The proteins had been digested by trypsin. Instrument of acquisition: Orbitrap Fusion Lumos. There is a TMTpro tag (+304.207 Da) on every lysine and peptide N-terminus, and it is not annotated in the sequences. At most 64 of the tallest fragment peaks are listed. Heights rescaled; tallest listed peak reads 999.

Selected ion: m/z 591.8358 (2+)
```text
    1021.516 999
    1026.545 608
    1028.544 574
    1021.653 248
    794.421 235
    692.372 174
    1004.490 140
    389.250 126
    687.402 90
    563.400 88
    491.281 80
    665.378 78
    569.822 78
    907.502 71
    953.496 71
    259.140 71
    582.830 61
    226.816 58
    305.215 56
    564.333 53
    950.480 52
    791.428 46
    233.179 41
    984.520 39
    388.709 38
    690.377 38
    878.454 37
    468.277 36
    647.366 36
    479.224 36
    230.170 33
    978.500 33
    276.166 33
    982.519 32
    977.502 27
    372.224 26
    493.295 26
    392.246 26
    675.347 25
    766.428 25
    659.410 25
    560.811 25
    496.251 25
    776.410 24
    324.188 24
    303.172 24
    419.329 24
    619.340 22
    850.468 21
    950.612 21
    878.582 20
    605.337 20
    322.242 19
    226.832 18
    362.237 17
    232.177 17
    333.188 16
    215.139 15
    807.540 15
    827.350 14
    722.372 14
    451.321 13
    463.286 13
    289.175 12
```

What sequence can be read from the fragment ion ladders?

The precursor at m/z 591.8358, charge 2+, has a neutral mass of 1181.657 Da.

y fragments, read from the C-terminus, starting with one water and one proton (19.018):
y2 276.166: +257.148 = maybe R + T; order not shown
y3 389.250: +113.084 = L/I
y5 619.340: +230.090 = maybe E + T, or M + V; order not shown
y6 690.377: +71.037 = A
y7 791.428: +101.051 = T
From the last y ion up to MH+: 391.24 = S with the terminal +304.21

With a proton (1.007) as the starting point, the b ladder from the N-terminus reads:
b1 392.246: +391.239 = S with the terminal +304.21
b2 493.295: +101.049 = T
b3 564.333: +71.038 = A
b4 665.378: +101.045 = T
b5 794.421: +129.043 = E
b6 907.502: +113.081 = L/I
The whole peptide (MH+ - H2O) lies 257.15 above the last b ion, matching maybe R + T; order not shown

These steps get as far as STATEL[gap 257.148], leaving the gaps open. Each L may be isoleucine.

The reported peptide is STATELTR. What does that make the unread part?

TR weighs 257.149, for the gap of 257.148.
The peptide's calculated mass is 1181.658 Da.

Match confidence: 99%
What each peak is:
- y2, 276.166
- y3, 389.250
- y5, 619.340
- y6, 690.377
- y7, 791.428
- b1, 392.246
- b2, 493.295
- b3, 564.333
- b4, 665.378
- b5, 794.421
- b6, 907.502
- y2-NH3, 259.140
- y3-NH3, 372.224
- b4-H2O, 647.366
- b5-H2O, 776.410
- a5, 766.428
- precursor-H2O(2+), 582.830
- whole tag, 305.215